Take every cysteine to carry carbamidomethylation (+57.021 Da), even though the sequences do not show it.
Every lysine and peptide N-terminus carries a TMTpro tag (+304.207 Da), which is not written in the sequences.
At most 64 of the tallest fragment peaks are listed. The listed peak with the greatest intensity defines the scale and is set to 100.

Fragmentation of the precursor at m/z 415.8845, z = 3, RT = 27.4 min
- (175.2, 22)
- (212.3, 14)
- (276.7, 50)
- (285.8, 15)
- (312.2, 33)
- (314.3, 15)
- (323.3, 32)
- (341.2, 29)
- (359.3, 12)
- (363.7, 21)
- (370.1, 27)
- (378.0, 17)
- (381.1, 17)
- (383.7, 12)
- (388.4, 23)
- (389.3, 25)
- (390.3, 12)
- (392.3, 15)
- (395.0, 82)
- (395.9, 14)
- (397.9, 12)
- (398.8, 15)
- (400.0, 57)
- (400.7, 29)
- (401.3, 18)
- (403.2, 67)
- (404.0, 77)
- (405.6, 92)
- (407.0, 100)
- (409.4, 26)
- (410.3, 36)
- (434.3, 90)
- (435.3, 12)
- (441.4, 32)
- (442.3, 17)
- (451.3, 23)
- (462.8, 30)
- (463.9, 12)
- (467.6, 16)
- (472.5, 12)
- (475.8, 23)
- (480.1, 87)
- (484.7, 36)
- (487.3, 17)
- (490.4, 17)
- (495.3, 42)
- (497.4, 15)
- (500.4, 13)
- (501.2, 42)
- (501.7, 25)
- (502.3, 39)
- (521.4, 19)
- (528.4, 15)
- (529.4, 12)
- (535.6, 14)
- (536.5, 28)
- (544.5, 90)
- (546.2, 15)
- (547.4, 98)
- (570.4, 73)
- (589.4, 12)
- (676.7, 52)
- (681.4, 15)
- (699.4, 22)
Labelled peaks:
| m/z | ion |
|---|---|
| 175.2 | y1 +R |
| 312.2 | y2 +H |
| 441.4 | y3 +E |
| 570.4 | y4 +E |
| 285.8 | y4^2+ |
| 699.4 | y5 +E |
| 407.0 | y6^2+ +L |
| 434.3 | b1 +E |
| 547.4 | b2 +L |
| 676.7 | b3 +E |
| 403.2 | b4^2+ +E |
| 536.5 | b6^2+ +EH |
| 410.3 | p-18^3+ |
| 435.3 | b1 iso1 |
Peptide: ELEEEHR - almost certain, 99%
Modified residues: only the fixed ones
Precursor error: -0.4 ppm
Cleavages seen: 6 of 6
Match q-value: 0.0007
Organism: Mus musculus
Termini: one end was not made by the enzyme

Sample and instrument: Organism(s): Mus musculus. Sample conditions: material: retina; mixed conditions: nine mouse strains at 4, 12 and 18 months, both sexes, plus pooled carrier channel. Digest: trypsin. The spectra come from Orbitrap Eclipse, and fragmentation was by CID. Low-resolution MS/MS; allow 0.5 m/z on fragment masses.